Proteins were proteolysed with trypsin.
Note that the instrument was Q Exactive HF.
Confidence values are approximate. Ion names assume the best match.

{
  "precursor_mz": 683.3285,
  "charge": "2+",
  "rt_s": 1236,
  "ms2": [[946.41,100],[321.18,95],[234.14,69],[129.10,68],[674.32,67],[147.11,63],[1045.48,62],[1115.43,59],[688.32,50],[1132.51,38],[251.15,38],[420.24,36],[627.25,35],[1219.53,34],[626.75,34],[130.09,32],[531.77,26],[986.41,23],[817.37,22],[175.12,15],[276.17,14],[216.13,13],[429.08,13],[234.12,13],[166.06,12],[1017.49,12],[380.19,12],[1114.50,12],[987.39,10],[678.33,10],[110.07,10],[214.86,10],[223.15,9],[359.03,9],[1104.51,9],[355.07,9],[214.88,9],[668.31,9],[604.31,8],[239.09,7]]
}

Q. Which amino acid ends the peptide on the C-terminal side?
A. Lysine (K)

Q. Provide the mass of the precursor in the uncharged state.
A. The neutral mass is 1364.642 Da, from (m/z − 1.00728) × 2.

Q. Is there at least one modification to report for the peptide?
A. None.

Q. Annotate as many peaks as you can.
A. 946.41 (b8), 321.18 (y3), 234.14 (y2), 129.10 (y1-H2O), 674.32 (prec-H2O++), 147.11 (y1), 1045.48 (b9), 688.32 (b6), 1132.51 (b10), 420.24 (y4), 1219.53 (b11), 130.09 (y1-NH3), 531.77 (y9++), 817.37 (b7), 216.13 (y2-H2O), 1017.49 (a9), 1114.50 (b10-H2O), 678.33 (y6), 1104.51 (a10)

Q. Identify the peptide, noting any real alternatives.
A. STDRLDEEVSSK
Estimated confidence: 99%
Could also be: n/a